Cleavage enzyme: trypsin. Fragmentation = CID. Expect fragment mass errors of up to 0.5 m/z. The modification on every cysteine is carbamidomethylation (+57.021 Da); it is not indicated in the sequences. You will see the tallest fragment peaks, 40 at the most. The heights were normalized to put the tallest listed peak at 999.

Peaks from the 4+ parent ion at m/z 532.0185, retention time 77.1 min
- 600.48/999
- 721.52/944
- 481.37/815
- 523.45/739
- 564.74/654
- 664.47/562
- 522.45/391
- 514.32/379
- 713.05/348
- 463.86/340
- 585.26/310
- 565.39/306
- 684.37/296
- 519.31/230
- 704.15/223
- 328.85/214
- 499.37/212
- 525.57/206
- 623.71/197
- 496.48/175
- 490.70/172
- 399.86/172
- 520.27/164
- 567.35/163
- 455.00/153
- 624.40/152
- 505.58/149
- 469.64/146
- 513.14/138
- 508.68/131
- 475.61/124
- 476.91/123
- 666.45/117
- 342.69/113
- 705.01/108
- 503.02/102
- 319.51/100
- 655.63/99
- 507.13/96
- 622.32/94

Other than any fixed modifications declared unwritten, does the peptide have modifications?
None.

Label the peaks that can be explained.
564.74: y10 2+ | 600.48: y11 2+ | 664.47: y12 2+ | 721.52: y13 2+ | 481.37: y13 3+ | 514.32: b4 | 585.26: b5 | 684.37: b6 | 342.69: b6 2+ | 399.86: b7 2+ | 463.86: b8 2+ | 499.37: b9 2+ | 567.35: b5-H2O

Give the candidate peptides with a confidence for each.
ERVEAVNQADAIIHDTESK [almost certain, 99%]

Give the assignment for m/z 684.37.
The m/z 684.37 peak is b6, meaning the first 6 residues (ERVEAV), charge 1+.